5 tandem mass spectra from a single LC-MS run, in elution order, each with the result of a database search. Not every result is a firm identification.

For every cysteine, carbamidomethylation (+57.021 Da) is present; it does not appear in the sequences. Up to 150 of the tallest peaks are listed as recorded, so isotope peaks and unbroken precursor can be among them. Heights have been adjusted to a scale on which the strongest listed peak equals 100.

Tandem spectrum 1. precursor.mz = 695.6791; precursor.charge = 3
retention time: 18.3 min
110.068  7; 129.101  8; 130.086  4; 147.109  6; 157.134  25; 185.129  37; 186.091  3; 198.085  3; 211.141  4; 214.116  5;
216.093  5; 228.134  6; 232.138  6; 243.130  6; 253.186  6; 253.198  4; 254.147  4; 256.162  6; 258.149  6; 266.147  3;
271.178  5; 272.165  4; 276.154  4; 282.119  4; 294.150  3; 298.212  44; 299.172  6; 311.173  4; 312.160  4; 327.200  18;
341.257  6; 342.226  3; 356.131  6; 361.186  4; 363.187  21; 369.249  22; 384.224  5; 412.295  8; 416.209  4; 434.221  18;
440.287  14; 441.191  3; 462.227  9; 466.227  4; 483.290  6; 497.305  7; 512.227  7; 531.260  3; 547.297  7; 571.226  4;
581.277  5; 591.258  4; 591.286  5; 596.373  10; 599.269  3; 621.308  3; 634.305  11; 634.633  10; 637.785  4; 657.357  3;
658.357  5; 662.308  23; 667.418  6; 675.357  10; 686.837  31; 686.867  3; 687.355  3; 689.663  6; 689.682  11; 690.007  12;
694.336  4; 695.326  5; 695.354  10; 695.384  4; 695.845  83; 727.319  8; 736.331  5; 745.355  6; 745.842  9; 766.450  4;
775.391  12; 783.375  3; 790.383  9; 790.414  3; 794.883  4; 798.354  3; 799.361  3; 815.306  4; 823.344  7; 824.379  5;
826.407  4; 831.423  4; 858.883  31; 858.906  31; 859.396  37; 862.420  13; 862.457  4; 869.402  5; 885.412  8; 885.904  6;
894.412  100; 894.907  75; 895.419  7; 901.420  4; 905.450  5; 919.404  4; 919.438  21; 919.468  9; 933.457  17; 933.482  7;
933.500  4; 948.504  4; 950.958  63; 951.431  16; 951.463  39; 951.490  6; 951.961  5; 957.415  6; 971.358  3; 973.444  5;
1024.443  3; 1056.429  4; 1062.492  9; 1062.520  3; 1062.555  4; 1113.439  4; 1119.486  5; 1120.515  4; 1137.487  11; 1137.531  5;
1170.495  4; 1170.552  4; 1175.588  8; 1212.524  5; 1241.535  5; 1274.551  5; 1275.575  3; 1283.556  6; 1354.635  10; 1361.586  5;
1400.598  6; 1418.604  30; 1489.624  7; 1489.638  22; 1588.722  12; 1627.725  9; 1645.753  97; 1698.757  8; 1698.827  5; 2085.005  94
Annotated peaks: 147.109 -> y1, 276.154 -> y2, 363.187 -> y3, 434.221 -> y4, 547.297 -> y5, 675.357 -> y6, 790.383 -> y7, 919.438 -> y8, 1137.487 -> y9, 1274.551 -> y10, 637.785 -> y10 2+, 1361.586 -> y11, 1418.604 -> y12, 1489.638 -> y13, 745.355 -> y13 2+, 1588.722 -> y14, 794.883 -> y14 2+, 1645.753 -> y15, 823.344 -> y15 2+, 858.906 -> y16 2+, 894.412 -> y17 2+, 950.958 -> y18 2+, 634.305 -> y18 3+, 185.129 -> b2, 298.212 -> b3, 369.249 -> b4, 440.287 -> b5, 497.305 -> b6, 596.373 -> b7, 667.418 -> b8, 948.504 -> b11, 826.407 -> b16 2+, 905.450 -> b18 2+, 129.101 -> y1-H2O, 130.086 -> y1-NH3, 258.149 -> y2-H2O, 416.209 -> y4-H2O, 657.357 -> y6-H2O, 658.357 -> y6-NH3, 901.420 -> y8-H2O, 1119.486 -> y9-H2O, 1120.515 -> y9-NH3, 1400.598 -> y12-H2O, 736.331 -> y13-H2O 2+, 1627.725 -> y15-H2O, 1698.757 -> y16-H2O, 885.412 -> y17-H2O 2+, 157.134 -> a2, 341.257 -> a4, 412.295 -> a5, 689.682 -> precursor-H2O 3+, 690.007 -> precursor-NH3 3+, 2085.005 -> precursor, 198.085 -> int. AGS-H2O, 216.093 -> int. AGS, 228.134 -> int. AGV, 254.147 -> int. LAS-H2O, 256.162 -> int. IAA, 272.165 -> int. LAS, 282.119 -> int. GSH, 299.172 -> int. AAGV, 356.131 -> int. HW[Dioxidation], 110.068 -> imm(H), 634.633 -> y18 3+ isotope, 859.396 -> y16 2+ isotope, 885.904 -> y17-H2O 2+ isotope, 894.907 -> y17 2+ isotope, 895.419 -> y17 2+ 2nd isotope, 951.463 -> y18 2+ isotope, 951.961 -> y18 2+ 2nd isotope, 1275.575 -> y10 isotope
Sequence: ALIAAGVAGSHW[Dioxidation]EDQLASEK
Confidence in the match: strong

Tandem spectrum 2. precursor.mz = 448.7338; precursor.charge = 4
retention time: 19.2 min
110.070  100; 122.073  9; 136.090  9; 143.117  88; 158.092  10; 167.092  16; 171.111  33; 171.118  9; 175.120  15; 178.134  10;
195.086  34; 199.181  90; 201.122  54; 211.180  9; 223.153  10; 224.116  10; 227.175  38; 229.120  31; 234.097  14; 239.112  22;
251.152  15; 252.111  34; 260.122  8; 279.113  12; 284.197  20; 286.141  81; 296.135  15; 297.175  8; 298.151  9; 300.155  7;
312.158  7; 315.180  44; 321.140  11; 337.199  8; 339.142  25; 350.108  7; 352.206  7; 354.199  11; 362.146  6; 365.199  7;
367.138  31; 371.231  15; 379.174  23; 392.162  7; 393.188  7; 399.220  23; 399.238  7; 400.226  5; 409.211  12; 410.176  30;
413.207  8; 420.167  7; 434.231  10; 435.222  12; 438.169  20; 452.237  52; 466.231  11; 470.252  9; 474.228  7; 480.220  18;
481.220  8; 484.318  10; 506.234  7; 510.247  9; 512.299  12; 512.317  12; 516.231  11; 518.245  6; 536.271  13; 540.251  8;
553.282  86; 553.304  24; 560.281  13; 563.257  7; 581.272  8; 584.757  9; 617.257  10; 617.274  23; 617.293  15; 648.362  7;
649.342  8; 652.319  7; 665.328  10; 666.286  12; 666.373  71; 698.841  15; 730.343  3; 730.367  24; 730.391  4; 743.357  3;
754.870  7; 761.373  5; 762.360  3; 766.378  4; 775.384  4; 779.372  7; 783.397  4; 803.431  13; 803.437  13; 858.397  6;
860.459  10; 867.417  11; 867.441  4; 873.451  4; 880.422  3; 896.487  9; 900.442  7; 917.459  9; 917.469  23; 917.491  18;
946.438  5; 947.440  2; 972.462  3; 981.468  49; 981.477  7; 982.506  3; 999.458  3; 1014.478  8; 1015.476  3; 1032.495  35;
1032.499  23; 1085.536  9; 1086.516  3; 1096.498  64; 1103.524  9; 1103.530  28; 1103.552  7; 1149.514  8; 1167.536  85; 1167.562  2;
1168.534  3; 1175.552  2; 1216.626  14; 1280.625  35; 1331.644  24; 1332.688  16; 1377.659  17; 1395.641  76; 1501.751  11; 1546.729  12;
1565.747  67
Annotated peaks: 175.120 -> y1, 379.174 -> y3, 516.231 -> y4, 617.274 -> y5, 730.367 -> y6, 867.417 -> y7, 981.468 -> y9, 1096.498 -> y10, 1167.536 -> y11, 1280.625 -> y12, 1395.641 -> y13, 754.870 -> y14 2+, 1565.747 -> y15, 560.281 -> y16 3+, 227.175 -> b2, 284.197 -> b3, 512.317 -> b5, 158.092 -> y1-NH3, 315.180 -> y3-CH4SO, 362.146 -> y3-NH3, 452.237 -> y4-CH4SO, 553.282 -> y5-CH4SO, 666.373 -> y6-CH4SO, 803.431 -> y7-CH4SO, 860.459 -> y8-CH4SO, 917.469 -> y9-CH4SO, 1032.495 -> y10-CH4SO, 1103.530 -> y11-CH4SO, 1149.514 -> y11-H2O, 1216.626 -> y12-CH4SO, 1331.644 -> y13-CH4SO, 1501.751 -> y15-CH4SO, 199.181 -> a2, 484.318 -> a5, 252.111 -> int. GGH, 286.141 -> int. GLD, 296.135 -> int. THG, 300.155 -> int. DLA, 365.199 -> int. GGHL, 367.138 -> int. N[Deamidated]GGH, 399.220 -> int. LGLD, 110.070 -> imm(H), 400.226 -> int. LGLD isotope, 1168.534 -> y11 isotope
Sequence: LLGLDLAN[Deamidated]GGHLTHGM[Oxidation]R
Confidence in the match: very strong

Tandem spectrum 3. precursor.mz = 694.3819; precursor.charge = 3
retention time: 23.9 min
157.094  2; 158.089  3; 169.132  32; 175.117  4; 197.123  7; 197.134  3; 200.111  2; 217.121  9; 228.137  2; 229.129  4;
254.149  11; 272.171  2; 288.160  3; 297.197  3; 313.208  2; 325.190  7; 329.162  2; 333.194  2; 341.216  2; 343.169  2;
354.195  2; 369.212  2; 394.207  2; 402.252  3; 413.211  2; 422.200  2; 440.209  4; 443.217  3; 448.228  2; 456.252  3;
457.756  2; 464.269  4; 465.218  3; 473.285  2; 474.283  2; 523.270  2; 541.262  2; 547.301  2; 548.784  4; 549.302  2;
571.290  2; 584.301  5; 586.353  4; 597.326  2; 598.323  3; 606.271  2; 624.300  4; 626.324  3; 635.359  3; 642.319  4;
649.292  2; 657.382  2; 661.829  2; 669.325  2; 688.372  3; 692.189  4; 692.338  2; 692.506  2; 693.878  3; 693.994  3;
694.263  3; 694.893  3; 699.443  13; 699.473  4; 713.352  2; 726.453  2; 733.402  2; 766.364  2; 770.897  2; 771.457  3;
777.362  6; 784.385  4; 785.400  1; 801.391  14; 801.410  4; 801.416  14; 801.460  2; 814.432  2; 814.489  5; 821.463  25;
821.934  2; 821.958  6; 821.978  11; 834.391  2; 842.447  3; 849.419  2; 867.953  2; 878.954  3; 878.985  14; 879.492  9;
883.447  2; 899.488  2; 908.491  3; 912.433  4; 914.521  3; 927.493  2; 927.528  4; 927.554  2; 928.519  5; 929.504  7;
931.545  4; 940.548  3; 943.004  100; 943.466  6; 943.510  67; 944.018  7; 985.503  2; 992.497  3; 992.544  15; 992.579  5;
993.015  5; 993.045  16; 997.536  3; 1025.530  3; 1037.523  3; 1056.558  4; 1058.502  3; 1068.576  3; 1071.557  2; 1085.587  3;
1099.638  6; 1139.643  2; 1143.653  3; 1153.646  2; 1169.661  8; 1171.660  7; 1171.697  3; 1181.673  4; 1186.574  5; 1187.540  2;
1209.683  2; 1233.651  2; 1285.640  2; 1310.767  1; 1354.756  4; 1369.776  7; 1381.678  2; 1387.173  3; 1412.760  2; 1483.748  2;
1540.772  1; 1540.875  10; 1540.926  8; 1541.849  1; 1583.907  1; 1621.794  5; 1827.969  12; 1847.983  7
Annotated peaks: 175.117 -> y1, 402.252 -> y4, 473.285 -> y5, 586.353 -> y6, 699.443 -> y7, 814.489 -> y8, 929.504 -> y9, 1085.587 -> y10, 635.359 -> y12 2+, 1540.875 -> y15, 821.463 -> y16 2+, 878.985 -> y17 2+, 1827.969 -> y18, 914.521 -> y18 2+, 943.004 -> y19 2+, 992.544 -> y20 2+, 197.123 -> b2, 254.149 -> b3, 325.190 -> b4, 440.209 -> b5, 541.262 -> b6, 883.447 -> b10, 158.089 -> y1-NH3, 229.129 -> y2-NH3, 456.252 -> y5-NH3, 1068.576 -> y10-NH3, 1181.673 -> y11-NH3, 733.402 -> y14-H2O 2+, 422.200 -> b5-H2O, 169.132 -> a2, 688.372 -> precursor-H2O 3+, 157.094 -> int. VG, 228.137 -> int. VGA, 341.216 -> int. IAGV, 821.958 -> y16 2+ isotope, 821.978 -> y16 2+ isotope, 879.492 -> y17 2+ isotope, 943.510 -> y19 2+ isotope, 944.018 -> y19 2+ 2nd isotope, 993.045 -> y20 2+ isotope
Sequence: PVGADTGLTAIRDDLIAGVAR
Confidence in the match: very strong

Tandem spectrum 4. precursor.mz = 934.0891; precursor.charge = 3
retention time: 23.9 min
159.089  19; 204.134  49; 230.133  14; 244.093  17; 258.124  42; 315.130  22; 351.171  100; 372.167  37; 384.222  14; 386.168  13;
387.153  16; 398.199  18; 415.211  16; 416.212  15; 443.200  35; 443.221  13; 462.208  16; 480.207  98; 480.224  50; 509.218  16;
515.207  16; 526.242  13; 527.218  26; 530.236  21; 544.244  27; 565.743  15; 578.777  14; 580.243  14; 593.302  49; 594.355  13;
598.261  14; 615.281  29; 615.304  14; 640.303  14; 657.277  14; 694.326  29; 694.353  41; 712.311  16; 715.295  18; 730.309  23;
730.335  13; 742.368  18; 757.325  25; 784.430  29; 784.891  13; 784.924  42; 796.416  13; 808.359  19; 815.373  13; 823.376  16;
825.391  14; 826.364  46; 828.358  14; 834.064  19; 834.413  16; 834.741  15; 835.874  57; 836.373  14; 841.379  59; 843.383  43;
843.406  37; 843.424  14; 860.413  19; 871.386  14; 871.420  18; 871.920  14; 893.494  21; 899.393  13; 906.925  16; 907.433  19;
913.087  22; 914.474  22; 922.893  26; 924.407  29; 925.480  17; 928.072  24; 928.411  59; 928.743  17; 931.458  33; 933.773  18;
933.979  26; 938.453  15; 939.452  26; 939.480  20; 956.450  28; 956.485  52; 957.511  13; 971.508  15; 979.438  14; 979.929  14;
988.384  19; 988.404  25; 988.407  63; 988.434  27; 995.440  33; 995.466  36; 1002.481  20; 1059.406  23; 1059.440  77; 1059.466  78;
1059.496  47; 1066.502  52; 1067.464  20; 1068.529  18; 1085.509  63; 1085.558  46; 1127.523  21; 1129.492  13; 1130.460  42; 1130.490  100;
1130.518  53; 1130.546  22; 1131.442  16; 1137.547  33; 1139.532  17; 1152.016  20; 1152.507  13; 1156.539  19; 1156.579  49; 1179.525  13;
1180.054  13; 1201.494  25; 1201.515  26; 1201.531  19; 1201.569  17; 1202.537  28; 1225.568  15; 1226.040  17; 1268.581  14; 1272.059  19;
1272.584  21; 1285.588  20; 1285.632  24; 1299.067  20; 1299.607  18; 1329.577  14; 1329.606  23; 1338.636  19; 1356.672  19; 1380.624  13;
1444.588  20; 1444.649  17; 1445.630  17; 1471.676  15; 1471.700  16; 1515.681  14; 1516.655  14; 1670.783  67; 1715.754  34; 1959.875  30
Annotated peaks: 204.134 -> y2, 351.171 -> y3, 480.207 -> y4, 593.302 -> y5, 694.353 -> y6, 825.391 -> y7, 988.407 -> y8, 1059.440 -> y9, 530.236 -> y9 2+, 1130.490 -> y10, 565.743 -> y10 2+, 1201.531 -> y11, 1329.606 -> y12, 1444.588 -> y13, 1515.681 -> y14, 1715.754 -> y16, 922.893 -> y17 2+, 979.438 -> y18 2+, 1179.525 -> y22 2+, 1272.059 -> y24 2+, 258.124 -> b2, 372.167 -> b3, 443.200 -> b4, 544.244 -> b5, 615.281 -> b6, 730.309 -> b7, 843.406 -> b8, 956.485 -> b9, 1085.509 -> b10, 1156.579 -> b11, 1285.588 -> b12, 1356.672 -> b13, 1471.700 -> b14, 1670.783 -> b16, 416.212 -> y4-CH4SO, 462.208 -> y4-H2O, 808.359 -> y7-NH3, 924.407 -> y8-CH4SO, 995.466 -> y9-CH4SO, 1066.502 -> y10-CH4SO, 1380.624 -> y13-CH4SO, 1299.067 -> y25-NH3 2+, 526.242 -> b5-H2O, 527.218 -> b5-NH3, 598.261 -> b6-NH3, 712.311 -> b7-H2O, 826.364 -> b8-NH3, 938.453 -> b9-H2O, 939.452 -> b9-NH3, 1068.529 -> b10-NH3, 1139.532 -> b11-NH3, 1268.581 -> b12-NH3, 1338.636 -> b13-H2O, 230.133 -> a2, 415.211 -> a4, 928.072 -> precursor-H2O 3+, 928.411 -> precursor-NH3 3+, 244.093 -> int. DQ, 315.130 -> int. ADQ, 386.168 -> int. ADQA, 387.153 -> int. AEAD, 443.221 -> int. LEAE, 509.218 -> int. M[Dioxidation]MTL, 159.089 -> imm(W), 928.743 -> precursor-NH3 3+ isotope, 979.929 -> y18 2+ isotope
Sequence: WANATADLLEAEADQAAAM[Dioxidation]MTLEM[Oxidation]GK
Confidence in the match: weak
Other candidates: WANATADLLEAEADQAAAMM[Dioxidation]TLEM[Oxidation]GK (very weak)
Too few site-determining ions to place the modification firmly.

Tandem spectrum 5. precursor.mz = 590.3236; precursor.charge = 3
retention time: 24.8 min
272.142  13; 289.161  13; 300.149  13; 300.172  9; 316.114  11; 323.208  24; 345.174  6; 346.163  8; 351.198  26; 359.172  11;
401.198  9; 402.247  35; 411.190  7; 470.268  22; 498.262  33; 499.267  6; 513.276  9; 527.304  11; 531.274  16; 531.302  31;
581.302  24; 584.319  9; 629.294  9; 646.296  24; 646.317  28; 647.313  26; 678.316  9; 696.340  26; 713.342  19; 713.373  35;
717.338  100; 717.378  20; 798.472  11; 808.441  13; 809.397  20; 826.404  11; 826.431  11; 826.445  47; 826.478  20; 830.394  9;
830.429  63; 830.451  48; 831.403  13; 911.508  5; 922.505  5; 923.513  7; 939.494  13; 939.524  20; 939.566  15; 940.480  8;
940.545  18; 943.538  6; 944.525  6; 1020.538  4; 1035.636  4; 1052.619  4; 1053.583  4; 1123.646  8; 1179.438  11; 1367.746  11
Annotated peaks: 289.161 -> y2, 402.247 -> y3, 531.302 -> y4, 646.317 -> y5, 717.338 -> y6, 359.172 -> y6 2+, 830.429 -> y7, 943.538 -> y8, 351.198 -> b4, 498.262 -> b5, 713.373 -> b7, 826.445 -> b8, 939.524 -> b9, 1052.619 -> b10, 1123.646 -> b11, 1367.746 -> b13, 272.142 -> y2-NH3, 513.276 -> y4-H2O, 629.294 -> y5-NH3, 581.302 -> b6-H2O, 696.340 -> b7-NH3, 808.441 -> b8-H2O, 809.397 -> b8-NH3, 922.505 -> b9-NH3, 323.208 -> a4, 470.268 -> a5, 584.319 -> precursor-H2O 3+, 316.114 -> int. ADE, 499.267 -> b5 isotope
Sequence: PGPVFTNLLLADEINR
Confidence in the match: very strong

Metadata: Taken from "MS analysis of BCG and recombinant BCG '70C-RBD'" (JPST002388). The study checks expression of a recombinant fusion protein (MPB70 C-terminal region with the SARS-CoV-2 spike receptor-binding domain) in Mycobacterium bovis BCG. Culture filtrate and cell lysate of parental BCG and recombinant BCG 70C-RBD were separated by SDS-PAGE, and bands near 40 and 60 kDa were analysed by LC-MS/MS. The sample: organism: Mycobacterium bovis BCG; medium: Sauton medium; extract: SDS-PAGE gel band, in-gel trypsin digest. The protease here was trypsin. The peptides were measured on TripleTOF 5600.